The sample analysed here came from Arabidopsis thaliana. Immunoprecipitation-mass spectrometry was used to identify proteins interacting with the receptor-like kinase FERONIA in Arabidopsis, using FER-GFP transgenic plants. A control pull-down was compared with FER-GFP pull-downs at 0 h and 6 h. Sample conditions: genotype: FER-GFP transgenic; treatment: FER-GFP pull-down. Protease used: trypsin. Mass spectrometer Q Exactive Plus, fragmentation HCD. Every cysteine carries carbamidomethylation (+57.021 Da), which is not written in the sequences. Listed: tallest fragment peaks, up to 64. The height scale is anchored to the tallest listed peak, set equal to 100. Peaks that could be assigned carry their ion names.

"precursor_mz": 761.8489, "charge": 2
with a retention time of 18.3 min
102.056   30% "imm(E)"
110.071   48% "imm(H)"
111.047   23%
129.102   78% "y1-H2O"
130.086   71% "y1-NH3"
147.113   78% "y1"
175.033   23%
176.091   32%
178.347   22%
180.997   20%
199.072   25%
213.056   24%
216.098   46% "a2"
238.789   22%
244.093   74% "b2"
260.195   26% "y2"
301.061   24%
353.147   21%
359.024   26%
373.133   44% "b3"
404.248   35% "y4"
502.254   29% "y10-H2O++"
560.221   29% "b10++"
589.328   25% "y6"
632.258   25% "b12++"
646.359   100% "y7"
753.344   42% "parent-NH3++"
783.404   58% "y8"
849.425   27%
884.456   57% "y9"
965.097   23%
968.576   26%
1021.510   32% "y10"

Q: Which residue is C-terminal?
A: K = lysine.

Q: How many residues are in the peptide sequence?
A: Its length is 14 residues.

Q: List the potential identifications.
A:
1. NEEEHTHGANSGLK (confident)